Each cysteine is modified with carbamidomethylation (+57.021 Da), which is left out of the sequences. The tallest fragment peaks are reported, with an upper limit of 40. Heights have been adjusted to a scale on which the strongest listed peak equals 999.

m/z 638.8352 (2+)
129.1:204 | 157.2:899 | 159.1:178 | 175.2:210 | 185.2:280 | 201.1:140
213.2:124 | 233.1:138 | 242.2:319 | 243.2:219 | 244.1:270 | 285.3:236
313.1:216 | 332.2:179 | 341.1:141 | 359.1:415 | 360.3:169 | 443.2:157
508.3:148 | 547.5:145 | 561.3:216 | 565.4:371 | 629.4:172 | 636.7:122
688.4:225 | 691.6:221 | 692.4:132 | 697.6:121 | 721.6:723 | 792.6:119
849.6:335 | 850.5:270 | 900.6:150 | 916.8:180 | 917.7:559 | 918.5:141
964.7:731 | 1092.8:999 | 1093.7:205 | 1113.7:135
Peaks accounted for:
157.2,a(2)
175.2,y(1)
185.2,b(2)
242.2,b(3)
285.3,a(4)
313.1,b(4)
565.4,y(4)
721.6,y(6)
792.6,y(7)
849.6,y(8)
964.7,y(9)
1092.8,y(11)
1093.7,y(11)+i
Matches:
#1 AIGADGAGVYQVR	99%
Monoisotopic mass: 1275.6571 Da | Share of listed intensity explained: 52% | Bonds covered: 8 of 12 | From protein: tRNA-2-methylthio-N(6)-dimethylallyladenosine synthase (miaB, Q9RV79)

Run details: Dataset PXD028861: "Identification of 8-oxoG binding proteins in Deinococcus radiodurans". The specimen is from Deinococcus radiodurans R1 = ATCC 13939 = DSM 20539. Sample details: strain: R1 (ATCC 13939); material: whole-cell lysate; genotype: wild type; treatment: 8-oxoG-modified RNA bait; medium: TGY; time: harvested at OD600 0.8; extract: RNA affinity pull-down eluate. Enzyme: trypsin. For these spectra the fragmentation method was HCD. Fragments were measured at unit resolution, so match them within 0.5 m/z.